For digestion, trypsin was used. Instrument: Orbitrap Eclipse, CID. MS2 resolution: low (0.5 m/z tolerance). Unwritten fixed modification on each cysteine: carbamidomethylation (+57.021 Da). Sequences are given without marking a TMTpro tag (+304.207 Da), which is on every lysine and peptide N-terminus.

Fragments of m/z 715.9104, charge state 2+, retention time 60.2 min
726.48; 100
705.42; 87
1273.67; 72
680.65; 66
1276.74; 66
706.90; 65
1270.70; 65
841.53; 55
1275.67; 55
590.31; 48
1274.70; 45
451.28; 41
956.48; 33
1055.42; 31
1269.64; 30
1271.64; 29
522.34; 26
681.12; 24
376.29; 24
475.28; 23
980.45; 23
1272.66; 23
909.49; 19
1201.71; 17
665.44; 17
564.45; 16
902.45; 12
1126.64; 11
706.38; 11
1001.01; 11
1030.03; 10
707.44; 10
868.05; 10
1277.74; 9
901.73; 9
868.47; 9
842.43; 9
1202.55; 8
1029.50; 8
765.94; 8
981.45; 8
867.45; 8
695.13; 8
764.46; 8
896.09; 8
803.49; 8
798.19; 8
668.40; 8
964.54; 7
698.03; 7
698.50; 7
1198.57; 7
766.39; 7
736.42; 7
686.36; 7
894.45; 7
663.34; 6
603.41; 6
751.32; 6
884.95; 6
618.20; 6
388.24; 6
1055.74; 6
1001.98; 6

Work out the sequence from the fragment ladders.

With m/z 715.9104 and charge 2+, the precursor has a neutral mass of 1429.806 Da.

y series, reading in from the C-terminus, initial value water plus a proton (19.018):
y1 451.28: +432.26 = K(+304.21)
y2 522.34: +71.06 = A
y4 726.48: +204.14 = possibly F + G, or G + M(+15.99)
y5 841.53: +115.05 = D
y6 956.48: +114.95 = D
y7 1055.42: +98.94 = V
The gap from the last y ion to the whole peptide (MH+) is 375.39, which corresponds to A with the terminal +304.21

b series (read from the N-terminus; start 1.007, a proton):
b1 376.29: +375.28 = A with the terminal +304.21
b2 475.28: +98.99 = V
b3 590.31: +115.03 = D
b4 705.42: +115.11 = D
b6 909.49: +204.07 = possibly F + G, or G + M(+15.99)
b7 980.45: +70.96 = A
Beyond the last b ion, up to the whole peptide (MH+, less water): 432.35 = K(+304.21)

What the steps support is AVDD{204.07}AK; they leave the rest open.

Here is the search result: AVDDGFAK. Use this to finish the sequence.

204.07 Da is GF, whose residues add up to 204.090.
Calculated mass 1429.806 Da; observed 1429.806 Da.

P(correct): 99%
Assignments:
ion	m/z
b1	376.29
y1	451.28
b2	475.28
y2	522.34
b3	590.31
b4	705.42
b4 isotope	706.38
p-H2O++	706.90
y4	726.48
y5	841.53
y5 isotope	842.43
b6	909.49
y6	956.48
b7	980.45
b7 isotope	981.45
y7	1055.42